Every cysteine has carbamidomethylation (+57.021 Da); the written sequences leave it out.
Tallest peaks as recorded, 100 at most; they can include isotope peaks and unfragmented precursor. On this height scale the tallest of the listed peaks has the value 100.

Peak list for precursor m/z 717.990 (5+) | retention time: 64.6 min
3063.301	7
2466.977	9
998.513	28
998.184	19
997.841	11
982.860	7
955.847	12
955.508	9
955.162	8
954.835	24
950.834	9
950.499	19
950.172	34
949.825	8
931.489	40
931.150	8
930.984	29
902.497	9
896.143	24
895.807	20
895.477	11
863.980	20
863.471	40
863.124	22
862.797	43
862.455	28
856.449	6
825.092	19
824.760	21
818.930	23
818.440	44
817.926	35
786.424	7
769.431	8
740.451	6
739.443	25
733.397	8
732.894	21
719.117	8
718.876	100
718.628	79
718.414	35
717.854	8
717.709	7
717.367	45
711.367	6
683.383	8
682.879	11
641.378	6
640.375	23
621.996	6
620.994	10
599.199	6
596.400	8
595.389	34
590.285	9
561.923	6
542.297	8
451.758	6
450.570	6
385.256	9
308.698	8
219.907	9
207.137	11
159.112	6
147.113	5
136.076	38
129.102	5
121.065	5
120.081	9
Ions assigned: y3 +PLR 385.256; y5 +PL 595.389; y13^2+ 732.894; y17^2+ 930.984; y17^3+ 620.994; y22^3+ 824.760; y23^3+ +L 862.455; y24^3+ +V 895.477; y25^3+ +Y 949.825; y26^3+ +V 982.860; b6 640.375; b7 +V 739.443; b8 +Y 902.497; b8^2+ 451.758; b15^2+ 863.471; b25^3+ 931.150; b26^3+ +A 954.835; b27^3+ +E 997.841; Y immonium 136.076; b6 13C 641.378; y13^2+ 13C 733.397; b7 13C 740.451; y22^3+ 13C 825.092; y23^3+ 13C 862.797; y23^3+ 13C2 863.124; b15^2+ 13C 863.980; y24^3+ 13C 895.807; y24^3+ 13C2 896.143; y17^2+ 13C 931.489; b26^3+ 13C 955.162; b27^3+ 13C 998.184; b27^3+ 13C2 998.513
Best hit: SRPLSVVYVLTREPQPGLEPREGTEAEPLPLR 0.90
PTMs: none | Formula: C159H261N45O49 | Share of listed intensity explained: 49% | Source protein: Mitogen-activated protein kinase kinase kinase 6 (MAP3K6, O95382) | Location: 42-73 | Taxon: Homo sapiens | Precursor neutral mass: 3584.914 Da

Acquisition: The sample was prepared from Homo sapiens. Experimental condition: tag: TAP. Digest: trypsin. Fragmented by HCD.